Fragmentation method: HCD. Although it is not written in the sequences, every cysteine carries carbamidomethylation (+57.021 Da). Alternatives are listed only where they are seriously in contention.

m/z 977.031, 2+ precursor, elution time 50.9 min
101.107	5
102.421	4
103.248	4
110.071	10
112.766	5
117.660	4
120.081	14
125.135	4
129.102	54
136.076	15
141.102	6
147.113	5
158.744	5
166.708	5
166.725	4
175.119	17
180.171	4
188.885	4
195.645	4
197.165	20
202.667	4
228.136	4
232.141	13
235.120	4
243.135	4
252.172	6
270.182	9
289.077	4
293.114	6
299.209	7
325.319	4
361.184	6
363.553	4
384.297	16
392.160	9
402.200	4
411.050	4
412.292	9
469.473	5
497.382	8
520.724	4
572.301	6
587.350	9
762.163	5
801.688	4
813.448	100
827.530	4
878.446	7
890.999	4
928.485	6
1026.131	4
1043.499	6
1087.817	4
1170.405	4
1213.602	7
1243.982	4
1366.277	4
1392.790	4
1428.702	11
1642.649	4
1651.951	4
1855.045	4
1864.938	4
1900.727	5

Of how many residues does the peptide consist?
A total of 19 residues.

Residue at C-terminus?
Arginine, written R.

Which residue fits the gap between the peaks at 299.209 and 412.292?
The observed gap, 113.083, agrees with the residue mass of leucine or isoleucine (L/I), 113.084.

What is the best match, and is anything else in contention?
KIGIIGGTGLDDPEILEGR (prob. 99%)

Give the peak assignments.
175.119 = y1 | 232.141 = y2 | 361.184 = y3 | 587.350 = y5 | 813.448 = y7 | 928.485 = y8 | 1043.499 = y9 | 1213.602 = y11 | 1428.702 = y14 | 299.209 = b3 | 412.292 = b4 | 101.107 = a1 | 384.297 = a4 | 228.136 = IGG internal

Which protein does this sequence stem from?
S-methyl-5'-thioadenosine phosphorylase (MTAP, Q13126), residues 11 to 29.

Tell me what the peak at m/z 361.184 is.
Peak at m/z 361.184, assigned y3: the last 3 residues (EGR), charge 1+.